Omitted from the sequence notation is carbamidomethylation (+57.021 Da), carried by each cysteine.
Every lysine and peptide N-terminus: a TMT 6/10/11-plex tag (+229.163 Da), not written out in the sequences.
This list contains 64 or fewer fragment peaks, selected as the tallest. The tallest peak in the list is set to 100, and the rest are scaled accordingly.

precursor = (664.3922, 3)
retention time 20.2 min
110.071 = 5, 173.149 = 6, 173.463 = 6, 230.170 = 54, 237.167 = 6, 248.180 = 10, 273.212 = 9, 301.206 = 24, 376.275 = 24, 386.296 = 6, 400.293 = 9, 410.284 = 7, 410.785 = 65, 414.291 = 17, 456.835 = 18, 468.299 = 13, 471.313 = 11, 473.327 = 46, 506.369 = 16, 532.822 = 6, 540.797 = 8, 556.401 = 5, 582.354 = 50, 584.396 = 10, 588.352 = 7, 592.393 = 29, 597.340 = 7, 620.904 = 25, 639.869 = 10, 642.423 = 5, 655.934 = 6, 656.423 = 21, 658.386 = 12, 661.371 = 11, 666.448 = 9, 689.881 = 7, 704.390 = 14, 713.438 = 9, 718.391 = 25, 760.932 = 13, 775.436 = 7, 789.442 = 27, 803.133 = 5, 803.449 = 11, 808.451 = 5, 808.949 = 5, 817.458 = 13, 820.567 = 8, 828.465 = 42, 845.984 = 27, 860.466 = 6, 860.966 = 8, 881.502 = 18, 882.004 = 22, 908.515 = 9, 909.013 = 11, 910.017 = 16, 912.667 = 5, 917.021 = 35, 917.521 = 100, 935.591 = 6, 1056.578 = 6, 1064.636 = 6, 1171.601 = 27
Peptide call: ALGIEDVEDSKK - near certain
Formula: C79[13C]12H154N17[15N]3O28 | Calculated monoisotopic mass: 1990.1555 Da | Bonds covered: 10 of 11 | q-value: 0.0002 | Order not fixed by the main ion series: S10-K11
Fragment assignments:
m/z 230.17: cleaved tag
m/z 273.21: a1
m/z 301.21: b1
m/z 376.28: y1
m/z 386.30: a2
m/z 410.79: y3²⁺
m/z 414.29: b2
m/z 468.30: y4²⁺
m/z 471.31: b3
m/z 532.82: y5²⁺
m/z 556.40: a4
m/z 582.35: y6²⁺
m/z 584.40: b4
m/z 639.87: y7²⁺
m/z 658.39: precursor-H2O³⁺
m/z 704.39: y8²⁺
m/z 713.44: b5
m/z 760.93: y9²⁺
m/z 789.44: y10²⁺
m/z 808.45: b11²⁺
m/z 808.95: b11²⁺ M+1
m/z 820.57: y3
m/z 828.47: b6
m/z 845.98: y11²⁺
m/z 935.59: y4
m/z 1056.58: b8
m/z 1064.64: y5
m/z 1171.60: b9

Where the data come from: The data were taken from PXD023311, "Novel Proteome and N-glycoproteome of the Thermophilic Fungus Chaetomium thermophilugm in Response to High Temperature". The sample derives from Thermochaetoides thermophila. Sample conditions: strain: CGMCC 3.17990; material: mycelium; medium: CCM medium; time: 3 days growth; temperature: 30, 50 and 55 °C mixed in one TMT set; fraction: 10. Digestion of the proteins employed trypsin. Instrument used: Q Exactive Plus. Fragmentation used: HCD.